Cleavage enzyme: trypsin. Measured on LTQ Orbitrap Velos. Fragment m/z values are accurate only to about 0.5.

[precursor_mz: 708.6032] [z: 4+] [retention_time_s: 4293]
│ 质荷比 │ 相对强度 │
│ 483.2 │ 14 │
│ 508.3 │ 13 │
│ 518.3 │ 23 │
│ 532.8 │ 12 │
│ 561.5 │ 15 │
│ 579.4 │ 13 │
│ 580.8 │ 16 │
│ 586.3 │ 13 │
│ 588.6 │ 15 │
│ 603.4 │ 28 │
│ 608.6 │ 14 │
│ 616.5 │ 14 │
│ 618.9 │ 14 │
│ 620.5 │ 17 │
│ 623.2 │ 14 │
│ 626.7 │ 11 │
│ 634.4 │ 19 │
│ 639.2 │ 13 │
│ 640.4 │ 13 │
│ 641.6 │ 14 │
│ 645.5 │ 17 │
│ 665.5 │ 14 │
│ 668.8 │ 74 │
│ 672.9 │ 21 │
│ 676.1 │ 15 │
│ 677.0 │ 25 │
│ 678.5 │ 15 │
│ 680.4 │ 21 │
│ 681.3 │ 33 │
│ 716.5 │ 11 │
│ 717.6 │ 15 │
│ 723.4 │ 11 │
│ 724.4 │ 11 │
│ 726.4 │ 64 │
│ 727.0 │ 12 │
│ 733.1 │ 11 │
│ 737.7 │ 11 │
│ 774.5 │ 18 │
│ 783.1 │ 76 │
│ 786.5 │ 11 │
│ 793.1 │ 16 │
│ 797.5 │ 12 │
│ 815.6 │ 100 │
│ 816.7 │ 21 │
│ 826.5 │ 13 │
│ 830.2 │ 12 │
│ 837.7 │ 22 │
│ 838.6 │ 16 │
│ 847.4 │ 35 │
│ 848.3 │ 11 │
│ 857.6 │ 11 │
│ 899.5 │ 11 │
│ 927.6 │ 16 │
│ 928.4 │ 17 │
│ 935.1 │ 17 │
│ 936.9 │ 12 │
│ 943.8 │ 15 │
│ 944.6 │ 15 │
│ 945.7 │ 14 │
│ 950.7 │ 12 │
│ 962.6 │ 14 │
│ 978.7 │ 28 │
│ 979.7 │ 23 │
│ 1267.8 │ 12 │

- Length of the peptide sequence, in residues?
  It has 24 residues.

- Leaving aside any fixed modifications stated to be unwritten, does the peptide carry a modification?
  Reportable modification: yes; carbamidomethylation on C9.

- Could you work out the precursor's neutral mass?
  Taking the proton mass 1.00728 off the m/z and then multiplying by 4 gives 2830.384 Da.

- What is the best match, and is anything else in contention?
  AKQQFLVYC(cam)EIDGSGNGWTVFQKR (confidence 0.99)

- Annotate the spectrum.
  815.6 → b7
783.1 → y14(2+)
668.8 → y12(2+)
726.4 → y13(2+)
847.4 → y15(2+)
603.4 → b5
978.7 → b8
816.7 → b7 M+1
634.4 → b10(2+)
927.6 → y16(2+)
586.3 → b5-NH3
797.5 → b7-H2O
1267.8 → b10
716.5 → b6

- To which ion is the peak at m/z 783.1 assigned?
  The identity of the m/z 783.1 peak is y14(2+): the last 14 residues (IDGSGNGWTVFQKR), charge 2+.

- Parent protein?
  Fibrinogen gamma chain (JEQ12_007052, A0A835ZR75), residues 248 to 271 (shared; other genes: 1).